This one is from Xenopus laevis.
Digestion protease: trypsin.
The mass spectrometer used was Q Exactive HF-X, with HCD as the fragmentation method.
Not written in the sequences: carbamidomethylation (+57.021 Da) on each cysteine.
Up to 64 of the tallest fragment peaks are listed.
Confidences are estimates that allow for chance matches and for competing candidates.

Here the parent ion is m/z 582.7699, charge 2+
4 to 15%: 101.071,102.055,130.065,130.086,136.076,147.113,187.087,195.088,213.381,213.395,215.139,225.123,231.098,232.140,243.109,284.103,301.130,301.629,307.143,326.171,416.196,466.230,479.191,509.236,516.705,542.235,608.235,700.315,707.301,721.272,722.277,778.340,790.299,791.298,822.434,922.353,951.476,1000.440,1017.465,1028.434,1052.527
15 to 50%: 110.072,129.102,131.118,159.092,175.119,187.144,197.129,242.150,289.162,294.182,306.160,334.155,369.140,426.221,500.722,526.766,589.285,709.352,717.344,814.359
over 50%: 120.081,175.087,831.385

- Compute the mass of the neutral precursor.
  Computed: 1163.525 Da. Method: (m/z − 1.00728) × 2.

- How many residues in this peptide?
  A total of 9 residues.

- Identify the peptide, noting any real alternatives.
  FWNQYHGGR (confidence 0.99)

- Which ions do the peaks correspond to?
  - 175.119: y1
- 232.140: y2
- 289.162: y3
- 426.221: y4
- 589.285: y5
- 717.344: y6
- 831.385: y7
- 416.196: y7(2+)
- 1017.465: y8
- 509.236: y8(2+)
- 334.155: b2
- 700.315: y6-NH3
- 814.359: y7-NH3
- 1000.440: y8-NH3
- 500.722: y8-NH3(2+)
- 306.160: a2
- 195.088: int(HG)
- 243.109: int(NQ)
- 301.130: int(WN)
- 101.071: imm Q
- 110.072: imm H
- 120.081: imm F
- 136.076: imm Y
- 159.092: imm W
Likely interfering peptide: ITEIKDGDFK, charge 2, m/z 583.31; its peaks: y1 147.113, b2 215.139, y2 294.182, y4 466.230, y6 709.352, y7 822.434, y8 951.476, y9 1052.527